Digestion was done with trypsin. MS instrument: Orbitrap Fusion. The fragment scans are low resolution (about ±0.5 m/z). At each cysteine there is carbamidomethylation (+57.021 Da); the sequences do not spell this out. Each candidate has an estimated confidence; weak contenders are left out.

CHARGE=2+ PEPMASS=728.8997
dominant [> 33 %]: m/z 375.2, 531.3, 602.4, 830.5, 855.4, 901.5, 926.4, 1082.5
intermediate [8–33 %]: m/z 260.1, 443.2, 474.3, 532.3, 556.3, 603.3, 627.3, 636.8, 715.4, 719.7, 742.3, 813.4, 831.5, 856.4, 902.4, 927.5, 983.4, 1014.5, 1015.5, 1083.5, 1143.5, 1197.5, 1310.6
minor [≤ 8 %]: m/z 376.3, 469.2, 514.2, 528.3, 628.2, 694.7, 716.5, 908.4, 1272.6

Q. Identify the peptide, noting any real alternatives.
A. IAEELADIAGVDLK [0.99]

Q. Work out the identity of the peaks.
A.
ion	m/z
y_2	260.1
y_3	375.2
y_3 13C	376.3
b_4	443.2
y_4	474.3
y_5-NH3	514.2
a_5	528.3
y_5	531.3
y_5 13C	532.3
b_5	556.3
y_6	602.4
y_6 13C	603.3
b_6	627.3
b_6 13C	628.2
y_12(2+)	636.8
y_7	715.4
y_7 13C	716.5
p-H2O(2+)	719.7
b_7	742.3
y_8-NH3	813.4
y_8	830.5
y_8 13C	831.5
b_8	855.4
b_8 13C	856.4
y_9	901.5
y_9 13C	902.4
b_9-H2O	908.4
b_9	926.4
b_9 13C	927.5
b_10	983.4
y_10	1014.5
y_10 13C	1015.5
b_11	1082.5
b_11 13C	1083.5
y_11	1143.5
b_12	1197.5
y_12	1272.6
b_13	1310.6

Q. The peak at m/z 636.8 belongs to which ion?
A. m/z: 636.8 | Ion: y_12(2+) | Description: the last 12 residues (EELADIAGVDLK), charge 2+

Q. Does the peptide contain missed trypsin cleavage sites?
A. There are none.